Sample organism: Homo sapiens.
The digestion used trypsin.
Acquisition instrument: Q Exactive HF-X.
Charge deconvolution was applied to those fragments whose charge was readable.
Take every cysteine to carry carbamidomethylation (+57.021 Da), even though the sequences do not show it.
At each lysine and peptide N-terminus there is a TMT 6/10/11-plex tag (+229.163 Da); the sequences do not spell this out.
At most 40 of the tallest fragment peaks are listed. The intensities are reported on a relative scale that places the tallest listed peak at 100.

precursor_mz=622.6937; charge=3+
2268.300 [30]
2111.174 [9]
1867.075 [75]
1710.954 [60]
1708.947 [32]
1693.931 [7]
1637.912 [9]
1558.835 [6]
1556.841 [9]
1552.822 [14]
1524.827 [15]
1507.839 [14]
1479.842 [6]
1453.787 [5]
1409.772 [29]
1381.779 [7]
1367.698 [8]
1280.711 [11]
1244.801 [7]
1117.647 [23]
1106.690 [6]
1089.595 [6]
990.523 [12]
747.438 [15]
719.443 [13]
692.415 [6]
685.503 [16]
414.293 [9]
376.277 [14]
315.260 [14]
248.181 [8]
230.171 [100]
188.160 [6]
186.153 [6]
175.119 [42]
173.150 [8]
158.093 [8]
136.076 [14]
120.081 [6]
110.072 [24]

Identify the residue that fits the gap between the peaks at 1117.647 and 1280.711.
The difference is 163.064, which corresponds to tyrosine (Y), residue mass 163.063.

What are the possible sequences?
1) LACGEKYQVLAR	99%

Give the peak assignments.
136.076 imm Y | 158.093 y1-NH3 | 175.119 y1 | 230.171 intact tag | 315.260 a1 | 414.293 b2 | 1106.690 y7 | 1117.647 b6 | 1280.711 b7 | 1479.842 a9 | 1507.839 b9

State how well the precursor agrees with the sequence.
Theoretical m/z = 622.6939, thus error = -0.3 ppm.